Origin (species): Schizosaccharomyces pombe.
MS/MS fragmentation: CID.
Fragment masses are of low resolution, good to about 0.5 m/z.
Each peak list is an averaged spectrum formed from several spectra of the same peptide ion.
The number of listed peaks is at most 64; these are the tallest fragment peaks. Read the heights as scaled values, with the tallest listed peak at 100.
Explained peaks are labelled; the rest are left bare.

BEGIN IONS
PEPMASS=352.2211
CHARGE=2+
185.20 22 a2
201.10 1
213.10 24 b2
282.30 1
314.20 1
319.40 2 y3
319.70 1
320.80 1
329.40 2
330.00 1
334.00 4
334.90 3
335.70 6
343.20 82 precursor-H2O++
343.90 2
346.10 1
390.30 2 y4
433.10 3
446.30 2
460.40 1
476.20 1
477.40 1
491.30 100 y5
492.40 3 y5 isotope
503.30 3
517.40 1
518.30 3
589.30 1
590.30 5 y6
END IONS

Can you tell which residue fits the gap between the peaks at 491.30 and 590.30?
Here the gap is 99.00, a match for valine (V) with its residue mass of 99.07.

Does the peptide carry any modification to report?
Nope.

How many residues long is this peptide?
Residues: 7.

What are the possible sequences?
IVTAATK [high, 95%]

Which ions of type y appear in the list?
y3, y4, y5 and y6.